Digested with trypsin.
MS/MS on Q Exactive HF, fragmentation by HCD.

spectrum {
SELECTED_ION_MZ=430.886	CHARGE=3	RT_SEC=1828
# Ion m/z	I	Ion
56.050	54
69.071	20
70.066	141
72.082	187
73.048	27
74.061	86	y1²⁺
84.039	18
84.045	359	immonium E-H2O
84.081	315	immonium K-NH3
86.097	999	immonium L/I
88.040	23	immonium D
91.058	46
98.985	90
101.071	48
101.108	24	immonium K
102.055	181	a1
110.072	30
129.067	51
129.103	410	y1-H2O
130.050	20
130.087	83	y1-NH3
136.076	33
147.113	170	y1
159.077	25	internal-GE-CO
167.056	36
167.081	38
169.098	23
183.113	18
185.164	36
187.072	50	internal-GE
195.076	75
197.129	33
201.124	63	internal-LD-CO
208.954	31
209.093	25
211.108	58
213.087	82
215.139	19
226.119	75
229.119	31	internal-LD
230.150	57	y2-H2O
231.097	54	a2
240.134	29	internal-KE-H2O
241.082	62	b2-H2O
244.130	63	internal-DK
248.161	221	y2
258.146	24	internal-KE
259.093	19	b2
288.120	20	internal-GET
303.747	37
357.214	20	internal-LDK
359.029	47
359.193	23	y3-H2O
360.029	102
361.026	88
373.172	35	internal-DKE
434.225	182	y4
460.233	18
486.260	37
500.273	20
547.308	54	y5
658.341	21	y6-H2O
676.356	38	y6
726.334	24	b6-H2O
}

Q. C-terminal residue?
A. Lysine (K)

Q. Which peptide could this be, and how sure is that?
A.
1. EELDKELGETK (prob. 99%)

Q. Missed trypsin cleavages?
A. Total missed: 1 (after K5).

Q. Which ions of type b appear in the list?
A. b2.

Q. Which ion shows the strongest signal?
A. The identity of the m/z 86.097 peak is immonium L/I: the immonium ion of leucine or isoleucine.